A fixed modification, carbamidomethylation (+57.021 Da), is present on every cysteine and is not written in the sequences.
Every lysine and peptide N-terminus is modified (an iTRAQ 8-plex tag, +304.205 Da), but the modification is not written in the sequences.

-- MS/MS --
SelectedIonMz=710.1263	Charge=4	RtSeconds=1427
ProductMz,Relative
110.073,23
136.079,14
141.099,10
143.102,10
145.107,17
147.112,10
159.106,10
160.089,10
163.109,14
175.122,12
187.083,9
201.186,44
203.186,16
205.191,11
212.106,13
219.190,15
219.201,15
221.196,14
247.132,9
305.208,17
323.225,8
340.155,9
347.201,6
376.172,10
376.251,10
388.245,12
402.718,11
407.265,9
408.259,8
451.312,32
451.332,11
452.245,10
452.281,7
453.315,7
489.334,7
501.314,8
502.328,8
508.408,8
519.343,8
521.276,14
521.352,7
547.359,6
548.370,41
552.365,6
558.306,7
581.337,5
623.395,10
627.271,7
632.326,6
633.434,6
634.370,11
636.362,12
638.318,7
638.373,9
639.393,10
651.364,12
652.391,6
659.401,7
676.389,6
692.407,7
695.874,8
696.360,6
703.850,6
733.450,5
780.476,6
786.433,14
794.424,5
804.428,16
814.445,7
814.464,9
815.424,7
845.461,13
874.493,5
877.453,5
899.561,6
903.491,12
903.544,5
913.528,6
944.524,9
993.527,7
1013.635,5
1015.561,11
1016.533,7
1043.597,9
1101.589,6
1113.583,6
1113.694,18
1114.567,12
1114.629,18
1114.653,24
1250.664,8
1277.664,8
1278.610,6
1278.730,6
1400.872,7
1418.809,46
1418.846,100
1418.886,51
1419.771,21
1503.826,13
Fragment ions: y1 = 451.312; y2 = 548.370; y4 = 733.450; b1 = 452.281; b4 = 804.428; b4++ = 402.718; b5 = 903.491; b8 = 1277.664; b9++ = 695.874; b10 = 1503.826; b11-NH3++ = 794.424; imm. H = 110.073
Interpretation: FSHQVPNYLLTGQEADNAPK
P(correct): 0.90
Theoretical neutral mass: 2836.4969 Da
Intensity explained: 15%
Bonds covered: 9 of 19
Species: Arachis hypogaea
Precursor neutral mass: 2836.476 Da

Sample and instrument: The sample derives from Arachis hypogaea. Recorded for this sample: run type: fraction series; material: shell; extract: high-pH reversed-phase peptide fraction; itraq channels: mixed treatment conditions. enzyme=trypsin. The measurements were made on TripleTOF 5600.